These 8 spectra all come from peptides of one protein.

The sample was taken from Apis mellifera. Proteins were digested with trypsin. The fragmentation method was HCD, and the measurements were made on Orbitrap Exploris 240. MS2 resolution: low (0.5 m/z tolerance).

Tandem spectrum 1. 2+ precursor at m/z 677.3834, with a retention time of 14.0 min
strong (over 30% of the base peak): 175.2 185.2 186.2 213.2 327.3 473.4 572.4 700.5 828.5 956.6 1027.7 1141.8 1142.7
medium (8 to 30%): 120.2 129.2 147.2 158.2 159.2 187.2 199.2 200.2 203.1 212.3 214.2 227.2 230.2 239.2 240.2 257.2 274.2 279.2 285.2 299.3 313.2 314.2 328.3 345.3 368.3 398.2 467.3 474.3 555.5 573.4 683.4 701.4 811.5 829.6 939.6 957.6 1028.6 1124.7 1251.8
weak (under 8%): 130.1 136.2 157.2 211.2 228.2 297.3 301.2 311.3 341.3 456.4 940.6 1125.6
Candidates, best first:
1. LVNAQQQVQAVR 99%
Assigned peaks: 185.2 is a2 | 828.5 is y7 | 1141.8 is y10 | 213.2 is b2 | 956.6 is y8 | 700.5 is y6 | 175.2 is y1 | 473.4 is y4 | 327.3 is b3 | 1027.7 is y9 | 572.4 is y5 | 1142.7 is y10 iso1 | 829.6 is y7 iso1 | 345.3 is y3 | 957.6 is y8 iso1 | 158.2 is y1-NH3 | 1028.6 is y9 iso1 | 939.6 is y8-NH3 | 257.2 is y2-NH3 | 398.2 is b4 | 1124.7 is y10-NH3 | 811.5 is y7-NH3 | 701.4 is y6 iso1 | 274.2 is y2 | 474.3 is y4 iso1 | 573.4 is y5 iso1 | 683.4 is y6-NH3 | 555.5 is y5-NH3 | 299.3 is a3 | 456.4 is y4-NH3 | 1125.6 is y10-NH3 iso1 | 940.6 is y8-NH3 iso1 | 157.2 is y1-H2O

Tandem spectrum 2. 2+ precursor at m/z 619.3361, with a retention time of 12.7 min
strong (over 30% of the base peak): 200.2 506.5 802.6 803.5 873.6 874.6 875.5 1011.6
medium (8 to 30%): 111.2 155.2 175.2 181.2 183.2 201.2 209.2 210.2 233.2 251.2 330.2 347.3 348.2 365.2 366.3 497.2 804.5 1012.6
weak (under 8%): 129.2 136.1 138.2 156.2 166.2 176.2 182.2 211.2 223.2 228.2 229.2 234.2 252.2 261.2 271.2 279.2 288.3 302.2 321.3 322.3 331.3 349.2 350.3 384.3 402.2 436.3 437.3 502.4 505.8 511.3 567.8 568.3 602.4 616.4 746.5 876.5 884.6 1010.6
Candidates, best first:
1. NLHAGENTIIR 99%
Assigned peaks: 873.6 is y8 | 200.2 is a2 | 802.6 is y7 | 365.2 is b3 | 175.2 is y1 | 347.3 is b3-H2O | 616.4 is y5 | 1010.6 is y9 | 505.8 is y9(2+) | 271.2 is y2-NH3 | 228.2 is b2 | 288.3 is y2 | 436.3 is b4 | 502.4 is y4 | 384.3 is y3-NH3

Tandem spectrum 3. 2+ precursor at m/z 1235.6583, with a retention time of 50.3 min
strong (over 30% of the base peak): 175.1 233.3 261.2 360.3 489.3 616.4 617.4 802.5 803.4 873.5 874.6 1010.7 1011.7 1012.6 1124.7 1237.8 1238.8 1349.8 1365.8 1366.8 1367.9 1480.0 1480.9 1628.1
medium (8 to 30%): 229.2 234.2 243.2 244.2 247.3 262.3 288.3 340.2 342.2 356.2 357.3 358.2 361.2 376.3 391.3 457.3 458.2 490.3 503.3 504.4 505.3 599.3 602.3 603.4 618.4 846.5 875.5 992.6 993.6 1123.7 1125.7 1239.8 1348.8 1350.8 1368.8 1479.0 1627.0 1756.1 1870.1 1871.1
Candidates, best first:
1. LFVELDQFIQNLHAGENTIIR 99%
Assigned peaks: 261.2 is b2 | 233.3 is a2 | 1010.7 is y9 | 873.5 is y8 | 489.3 is b4 | 175.1 is y1 | 802.5 is y7 | 360.3 is b3 | 1237.8 is y11 | 1365.8 is y12 | 616.4 is y5 | 993.6 is y9-NH3 | 342.2 is b3-H2O | 288.3 is y2 | 1123.7 is y10 | 243.2 is b2-H2O | 1348.8 is y12-NH3 | 1479.0 is y13 | 602.3 is b5 | 992.6 is b8 | 599.3 is y5-NH3

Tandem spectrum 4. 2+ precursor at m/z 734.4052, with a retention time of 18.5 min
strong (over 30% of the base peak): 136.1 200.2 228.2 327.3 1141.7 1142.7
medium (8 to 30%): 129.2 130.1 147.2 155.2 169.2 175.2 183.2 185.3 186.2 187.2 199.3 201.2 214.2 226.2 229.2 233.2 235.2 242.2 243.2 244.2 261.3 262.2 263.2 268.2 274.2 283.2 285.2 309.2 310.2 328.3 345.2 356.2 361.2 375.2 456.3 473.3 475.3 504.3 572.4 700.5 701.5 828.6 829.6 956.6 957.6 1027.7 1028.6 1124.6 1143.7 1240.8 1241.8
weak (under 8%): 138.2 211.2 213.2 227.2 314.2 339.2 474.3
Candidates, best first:
1. NLVNAQQQVQAVR 99%
Assigned peaks: 200.2 is a2 | 228.2 is b2 | 1141.7 is y10 | 1142.7 is y10 iso1 | 327.3 is b3 | 175.2 is y1 | 828.6 is y7 | 956.6 is y8 | 473.3 is y4 | 700.5 is y6 | 1027.7 is y9 | 345.2 is y3 | 572.4 is y5 | 957.6 is y8 iso1 | 1240.8 is y11 | 829.6 is y7 iso1 | 1124.6 is y10-NH3 | 456.3 is y4-NH3 | 309.2 is b3-H2O | 274.2 is y2 | 701.5 is y6 iso1 | 211.2 is b2-NH3 | 474.3 is y4 iso1

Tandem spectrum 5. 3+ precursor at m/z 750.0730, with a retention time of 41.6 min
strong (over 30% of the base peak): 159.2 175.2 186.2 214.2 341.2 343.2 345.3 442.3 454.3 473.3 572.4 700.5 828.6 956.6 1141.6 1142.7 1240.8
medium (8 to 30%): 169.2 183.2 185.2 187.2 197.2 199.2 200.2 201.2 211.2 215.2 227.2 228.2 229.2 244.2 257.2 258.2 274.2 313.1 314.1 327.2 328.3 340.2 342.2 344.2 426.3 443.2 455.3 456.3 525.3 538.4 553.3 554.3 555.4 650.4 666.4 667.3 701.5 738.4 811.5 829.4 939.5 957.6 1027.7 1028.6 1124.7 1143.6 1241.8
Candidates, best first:
1. NVEVLPENLVNAQQQVQAVR 99%
Assigned peaks: 186.2 is a2 | 343.2 is b3 | 1141.6 is y10 | 214.2 is b2 | 473.3 is y4 | 442.3 is b4 | 828.6 is y7 | 1142.7 is y10 iso1 | 956.6 is y8 | 572.4 is y5 | 700.5 is y6 | 175.2 is y1 | 345.3 is y3 | 1240.8 is y11 | 1027.7 is y9 | 957.6 is y8 iso1 | 456.3 is y4-NH3 | 555.4 is b5 | 274.2 is y2 | 1124.7 is y10-NH3 | 1241.8 is y11 iso1 | 327.2 is y3-H2O | 1028.6 is y9 iso1 | 443.2 is b4 iso1 | 829.4 is y7 iso1 | 538.4 is b5-NH3 | 197.2 is b2-NH3 | 701.5 is y6 iso1 | 811.5 is y7-NH3

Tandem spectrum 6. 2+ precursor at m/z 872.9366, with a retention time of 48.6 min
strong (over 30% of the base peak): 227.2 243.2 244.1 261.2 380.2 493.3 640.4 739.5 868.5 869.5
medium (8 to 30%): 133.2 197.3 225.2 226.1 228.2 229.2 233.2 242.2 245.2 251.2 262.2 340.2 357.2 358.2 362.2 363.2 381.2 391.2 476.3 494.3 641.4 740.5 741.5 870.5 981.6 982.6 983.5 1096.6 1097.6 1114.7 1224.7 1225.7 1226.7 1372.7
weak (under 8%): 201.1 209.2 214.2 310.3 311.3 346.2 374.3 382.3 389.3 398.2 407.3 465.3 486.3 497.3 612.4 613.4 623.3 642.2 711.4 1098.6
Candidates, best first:
1. NQHLFVELDQFIQN 99%
Assigned peaks: 243.2 is b2 | 380.2 is b3 | 261.2 is y2 | 493.3 is b4 | 640.4 is b5 | 739.5 is b6 | 868.5 is b7 | 226.1 is b2-NH3 | 362.2 is b3-H2O | 357.2 is y3-NH3 | 1096.6 is b9 | 1224.7 is b10 | 133.2 is y1 | 476.3 is b4-NH3 | 225.2 is b2-H2O | 981.6 is b8 | 465.3 is a4 | 374.3 is y3 | 612.4 is a5 | 623.3 is b5-NH3 | 711.4 is a6

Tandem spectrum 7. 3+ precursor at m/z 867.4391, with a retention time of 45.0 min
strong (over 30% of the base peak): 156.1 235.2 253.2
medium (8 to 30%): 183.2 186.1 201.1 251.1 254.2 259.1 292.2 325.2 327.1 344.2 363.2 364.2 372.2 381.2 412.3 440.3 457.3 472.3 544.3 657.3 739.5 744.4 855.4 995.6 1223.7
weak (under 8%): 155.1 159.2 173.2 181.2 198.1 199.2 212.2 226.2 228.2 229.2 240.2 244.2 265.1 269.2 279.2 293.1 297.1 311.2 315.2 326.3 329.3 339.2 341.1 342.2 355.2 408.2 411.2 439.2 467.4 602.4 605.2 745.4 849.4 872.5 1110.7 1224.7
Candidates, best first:
1. LSNGLGPIKDIDYENVQSLYQPH 99%
Assigned peaks: 253.2 is y2 | 235.2 is y2-H2O | 156.1 is y1 | 364.2 is y3-NH3 | 744.4 is y6 | 201.1 is b2 | 183.2 is b2-H2O | 995.6 is b10 | 381.2 is y3 | 544.3 is y4 | 363.2 is y3-H2O | 855.4 is y7-NH3 | 1223.7 is b12 | 372.2 is b4 | 344.2 is a4 | 657.3 is y5 | 872.5 is y7 | 1224.7 is b12 iso1 | 173.2 is a2 | 355.2 is b4-NH3 | 745.4 is y6 iso1 | 467.4 is b5-H2O | 1110.7 is b20(2+) | 315.2 is b3 | 329.3 is y5(2+) | 297.1 is b3-H2O

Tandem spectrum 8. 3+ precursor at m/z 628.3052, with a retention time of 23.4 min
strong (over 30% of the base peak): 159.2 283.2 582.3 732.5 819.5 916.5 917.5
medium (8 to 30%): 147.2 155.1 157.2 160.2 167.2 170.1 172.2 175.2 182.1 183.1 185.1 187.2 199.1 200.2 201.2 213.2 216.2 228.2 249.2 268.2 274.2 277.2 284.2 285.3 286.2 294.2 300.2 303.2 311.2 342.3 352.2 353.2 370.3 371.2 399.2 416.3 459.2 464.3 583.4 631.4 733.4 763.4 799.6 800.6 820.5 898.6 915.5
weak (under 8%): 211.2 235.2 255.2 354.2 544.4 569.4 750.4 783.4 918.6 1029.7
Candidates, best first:
1. QAPGQSPDWPSTSQIQR 99%
Assigned peaks: 159.2 is imm(W) | 916.5 is y8 | 819.5 is y7 | 732.5 is y6 | 917.5 is y8 iso1 | 631.4 is y5 | 820.5 is y7 iso1 | 172.2 is a2 | 175.2 is y1 | 763.4 is b8-H2O | 303.2 is y2 | 182.1 is b2-H2O | 416.3 is y3 | 200.2 is b2 | 157.2 is y1-H2O | 399.2 is y3-NH3 | 286.2 is y2-NH3 | 733.4 is y6 iso1 | 464.3 is b5-H2O | 544.4 is y4 | 569.4 is b6

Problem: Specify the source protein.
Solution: Hexamerin 110 (Hex110, A0A7M6UMR7).

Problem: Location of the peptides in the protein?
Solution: LSNGLGPIKDIDYENVQSLYQPH (292-314), NQHLFVELDQFIQN (555-568), LFVELDQFIQNLHAGENTIIR (558-578), NLHAGENTIIR (568-578), QAPGQSPDWPSTSQIQR (582-598), NVEVLPENLVNAQQQVQAVR (696-715), NLVNAQQQVQAVR (703-715), LVNAQQQVQAVR (704-715).

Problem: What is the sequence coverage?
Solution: 84 of 1010 residues, which is 8%.